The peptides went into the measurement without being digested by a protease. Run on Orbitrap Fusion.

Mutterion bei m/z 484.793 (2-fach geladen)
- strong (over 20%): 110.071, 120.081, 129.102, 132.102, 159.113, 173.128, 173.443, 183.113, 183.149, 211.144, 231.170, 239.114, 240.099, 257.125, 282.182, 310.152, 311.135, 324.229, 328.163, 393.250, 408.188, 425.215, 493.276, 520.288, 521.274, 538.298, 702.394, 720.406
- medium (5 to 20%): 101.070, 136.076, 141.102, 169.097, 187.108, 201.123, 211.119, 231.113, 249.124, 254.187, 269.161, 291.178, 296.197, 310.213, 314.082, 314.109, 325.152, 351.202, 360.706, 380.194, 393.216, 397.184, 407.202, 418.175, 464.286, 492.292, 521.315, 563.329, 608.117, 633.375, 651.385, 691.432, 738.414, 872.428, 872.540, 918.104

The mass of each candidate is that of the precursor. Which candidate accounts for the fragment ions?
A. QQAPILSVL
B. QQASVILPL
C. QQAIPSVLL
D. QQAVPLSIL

Answer: A
b and y ions matched to peaks: 8 for A, 3 for B, 4 for C and 3 for D.

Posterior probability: 99%
Peaks accounted for: 101.070 a1, 132.102 y1, 141.102 int(AP-CO), 159.113 int(SV-CO), 169.097 int(AP), 173.128 int(LS-CO), 183.113 int(LS-H2O), 183.149 int(PI-CO), 187.108 int(SV), 201.123 int(LS), 211.144 int(PI), 231.170 y2, 239.114 b2-H2O, 240.099 b2-NH3, 257.125 b2, 282.182 int(API), 310.152 b3-H2O, 311.135 b3-NH3, 324.229 int(PIL), 328.163 b3, 407.202 b4-H2O, 408.188 b4-NH3, 425.215 b4, 520.288 b5-H2O, 521.274 b5-NH3, 538.298 b5, 633.375 b6-H2O, 651.385 b6, 720.406 b7-H2O, 738.414 b7